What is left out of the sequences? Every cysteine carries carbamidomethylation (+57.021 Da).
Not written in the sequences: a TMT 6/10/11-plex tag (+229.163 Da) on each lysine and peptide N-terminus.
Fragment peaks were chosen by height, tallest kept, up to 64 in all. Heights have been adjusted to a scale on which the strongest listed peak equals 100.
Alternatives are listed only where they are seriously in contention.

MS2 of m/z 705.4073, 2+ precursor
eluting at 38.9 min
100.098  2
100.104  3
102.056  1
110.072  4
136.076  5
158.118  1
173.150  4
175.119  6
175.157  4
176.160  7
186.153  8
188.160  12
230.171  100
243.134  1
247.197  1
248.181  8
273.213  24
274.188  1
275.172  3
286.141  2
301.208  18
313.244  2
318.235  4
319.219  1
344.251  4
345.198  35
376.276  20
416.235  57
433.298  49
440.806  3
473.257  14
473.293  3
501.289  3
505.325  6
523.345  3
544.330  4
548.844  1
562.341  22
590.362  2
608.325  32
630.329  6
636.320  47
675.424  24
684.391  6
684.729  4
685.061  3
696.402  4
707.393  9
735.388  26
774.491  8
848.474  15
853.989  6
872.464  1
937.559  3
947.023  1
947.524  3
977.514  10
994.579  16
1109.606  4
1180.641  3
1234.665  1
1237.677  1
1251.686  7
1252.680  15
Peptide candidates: {"ADGYVLEGK": "99%"}
Modified residues: only the fixed ones
Formula: C58[13C]8H106N12[15N]2O19
Calculated mass: 1408.7968 Da
Intensity explained: 73%
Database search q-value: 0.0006
Protein: Small ribosomal subunit protein eS8 (Rps8, P62242)
Protein positions: 185-193
Neutral mass: 1408.800 Da
Residues whose order the peaks leave open: none
Labelled peaks:
102.056 imm E
136.076 imm Y
230.171 tag ion
243.134 int. LE
273.213 a1
301.208 b1
376.276 y1
416.235 b2
433.298 y2
473.257 b3
544.330 y3-H2O
562.341 y3
608.325 a4
636.320 b4
675.424 y4
696.402 prec-H2O^2
707.393 a5
735.388 b5
774.491 y5
848.474 b6
937.559 y6
977.514 b7
994.579 y7
1109.606 y8

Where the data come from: Species sampled: Mus musculus. Sample conditions: strain: C57BL/6 background; material: tibialis anterior muscle; health: mixed: healthy and Duchenne muscular dystrophy models; time: 80 weeks of age; multiplexed genotypes: wild type, mdx, mdx52 (3 mice each); fraction: IEF fraction 38. The digestion used trypsin. Spectra were recorded on Q Exactive using HCD fragmentation.